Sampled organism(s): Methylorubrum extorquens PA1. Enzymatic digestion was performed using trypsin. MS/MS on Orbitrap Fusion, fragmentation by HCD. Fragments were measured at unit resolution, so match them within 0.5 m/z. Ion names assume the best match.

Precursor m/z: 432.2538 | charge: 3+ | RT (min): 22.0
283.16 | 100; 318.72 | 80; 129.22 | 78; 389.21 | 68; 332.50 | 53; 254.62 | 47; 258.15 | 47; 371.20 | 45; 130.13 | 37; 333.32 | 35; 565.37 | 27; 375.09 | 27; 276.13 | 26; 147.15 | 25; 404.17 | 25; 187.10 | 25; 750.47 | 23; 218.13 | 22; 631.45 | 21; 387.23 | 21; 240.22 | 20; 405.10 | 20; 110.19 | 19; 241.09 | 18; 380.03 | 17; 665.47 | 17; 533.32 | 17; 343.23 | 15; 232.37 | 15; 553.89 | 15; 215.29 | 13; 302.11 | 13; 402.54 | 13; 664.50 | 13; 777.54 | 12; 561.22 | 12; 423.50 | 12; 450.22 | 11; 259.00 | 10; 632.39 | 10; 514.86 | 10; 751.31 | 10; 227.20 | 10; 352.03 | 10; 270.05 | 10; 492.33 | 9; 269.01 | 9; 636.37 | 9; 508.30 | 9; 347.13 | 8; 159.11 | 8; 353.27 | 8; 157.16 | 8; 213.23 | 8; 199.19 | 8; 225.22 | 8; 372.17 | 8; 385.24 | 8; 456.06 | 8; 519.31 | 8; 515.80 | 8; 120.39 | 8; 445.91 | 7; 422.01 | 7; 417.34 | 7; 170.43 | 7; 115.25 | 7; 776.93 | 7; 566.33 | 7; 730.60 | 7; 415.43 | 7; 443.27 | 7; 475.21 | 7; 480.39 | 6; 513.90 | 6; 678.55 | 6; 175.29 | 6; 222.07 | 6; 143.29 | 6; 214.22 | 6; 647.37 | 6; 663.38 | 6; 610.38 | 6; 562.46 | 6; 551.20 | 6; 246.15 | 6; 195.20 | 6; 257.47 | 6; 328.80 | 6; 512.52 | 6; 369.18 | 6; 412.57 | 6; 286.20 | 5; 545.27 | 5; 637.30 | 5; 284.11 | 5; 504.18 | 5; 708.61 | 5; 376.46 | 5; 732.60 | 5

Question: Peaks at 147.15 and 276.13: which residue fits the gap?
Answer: Difference 128.98, in line with glutamate (E) (residue mass 129.04).

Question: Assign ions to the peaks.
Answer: y1 +K at 147.15, y2 +E at 276.13, y5 +LIE at 631.45, y9 2+ at 519.31, b2 +RT at 258.15, b3 +L at 371.20, b4 +H at 508.30, b4 2+ at 254.62, b5 +G at 565.37, b5 2+ at 283.16, b6 2+ +V at 332.50, b7 +L at 777.54, b7 2+ at 389.21, b8 2+ +I at 445.91, y3-H2O at 387.23, a3 at 343.23, a1 or y1-H2O at 129.22, imm H at 110.19, b3 isotope at 372.17, b5 isotope at 566.33, y5 isotope at 632.39

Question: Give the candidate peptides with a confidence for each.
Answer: RTLHGVLIEEK
Reliability: almost certain

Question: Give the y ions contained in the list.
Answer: y1, y2, y5 and y9.

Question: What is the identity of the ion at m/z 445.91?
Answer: The ion observed at m/z 445.91 is b8 2+. It represents the first 8 residues (RTLHGVLI), charge 2+.